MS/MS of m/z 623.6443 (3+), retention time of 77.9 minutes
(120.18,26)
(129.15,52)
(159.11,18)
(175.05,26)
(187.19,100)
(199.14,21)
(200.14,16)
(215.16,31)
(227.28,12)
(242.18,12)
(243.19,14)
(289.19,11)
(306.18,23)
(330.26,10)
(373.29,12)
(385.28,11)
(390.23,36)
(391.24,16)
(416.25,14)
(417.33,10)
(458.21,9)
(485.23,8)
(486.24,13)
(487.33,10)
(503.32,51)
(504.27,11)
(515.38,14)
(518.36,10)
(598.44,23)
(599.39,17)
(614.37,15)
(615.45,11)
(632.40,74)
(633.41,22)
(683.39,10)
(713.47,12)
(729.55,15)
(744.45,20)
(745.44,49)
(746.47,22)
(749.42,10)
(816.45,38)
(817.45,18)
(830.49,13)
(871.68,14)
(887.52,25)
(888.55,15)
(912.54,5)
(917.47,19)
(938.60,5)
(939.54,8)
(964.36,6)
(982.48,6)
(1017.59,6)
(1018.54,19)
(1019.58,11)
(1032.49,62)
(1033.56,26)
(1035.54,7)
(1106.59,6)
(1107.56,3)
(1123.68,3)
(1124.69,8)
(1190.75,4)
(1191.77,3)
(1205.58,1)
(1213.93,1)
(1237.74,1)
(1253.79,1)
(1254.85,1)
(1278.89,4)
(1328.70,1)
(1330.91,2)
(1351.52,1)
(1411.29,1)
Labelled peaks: y1 175.05; y2 289.19; y3 390.23; y4 503.32; y5 632.40; y6 745.44; y7 816.45; y8 887.52; y9 1018.54; y11 1190.75; b2 129.15; b11 982.48; b13 1124.69; b14 1237.74; y4-H2O 485.23; y4-NH3 486.24; y5-H2O 614.37; b5-H2O 416.25; b11-H2O 964.36; b12-H2O 1035.54; b12-H2O^2 518.36; b13-H2O 1106.59; y6^2 or y3-NH3 373.29; imm F 120.18; y4 13C 504.27; y5 13C 633.41; y6 13C 746.47; y7 13C 817.45; y8 13C 888.55; y9 13C 1019.58; b13-H2O 13C 1107.56; y11 13C 1191.77
Call: GAASFGTSTAMAALELTNR
Estimated probability: 0.99
Calculated monoisotopic mass: 1867.9098 Da; Cleavages seen: 11 of 18; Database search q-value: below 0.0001; Measured neutral mass: 1867.911 Da

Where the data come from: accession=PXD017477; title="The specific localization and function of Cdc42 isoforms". The biological source of the sample is Homo sapiens. Sample conditions: strain: HEK; material: cell lysate; extract: GFP-Trap immunoprecipitation, on-bead trypsin/LysC digest; time: 2 days after transfection. The sample was digested using trypsin. The fragmentation method was HCD, and the measurements were made on Orbitrap Fusion. Fragment m/z values are accurate only to about 0.5.